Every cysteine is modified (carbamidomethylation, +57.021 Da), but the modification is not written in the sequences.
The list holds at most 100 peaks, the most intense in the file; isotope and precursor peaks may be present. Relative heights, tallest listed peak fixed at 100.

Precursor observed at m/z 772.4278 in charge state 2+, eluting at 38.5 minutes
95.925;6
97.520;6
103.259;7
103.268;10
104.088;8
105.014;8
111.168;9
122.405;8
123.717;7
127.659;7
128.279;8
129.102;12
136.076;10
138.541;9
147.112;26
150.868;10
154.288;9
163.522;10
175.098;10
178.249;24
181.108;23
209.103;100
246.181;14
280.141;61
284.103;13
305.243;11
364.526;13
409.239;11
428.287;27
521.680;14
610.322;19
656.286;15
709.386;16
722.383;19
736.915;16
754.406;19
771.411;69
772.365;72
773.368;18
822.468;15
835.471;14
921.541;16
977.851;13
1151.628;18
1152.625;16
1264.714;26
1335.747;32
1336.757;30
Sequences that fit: {"AHALTEVLVSNYVK": 0.99}
Modifications: none
Precursor mass error: +0.3 ppm
Intensity explained: 53%
Cleavages seen: 11 of 13
Order taken from the database: T5-E6, S10-N11
Ion assignments:
- y_1-H2O, 129.102
- imm. Y, 136.076
- y_1, 147.112
- a_2, 181.108
- b_2, 209.103
- y_2, 246.181
- b_3, 280.141
- y_3, 409.239
- y_5, 610.322
- y_6, 709.386
- b_7, 722.383
- y_13^2+, 736.915
- y_7, 822.468
- b_8, 835.471
- y_8, 921.541
- y_10, 1151.628
- y_10 iso1, 1152.625
- y_11, 1264.714
- y_12, 1335.747
- y_12 iso1, 1336.757

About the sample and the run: Source species: Prevotella intermedia ATCC 25611 = DSM 20706. Experimental condition: strain: ATCC 25611. Peptides were generated by digestion with trypsin. Data acquired on Orbitrap Fusion Lumos.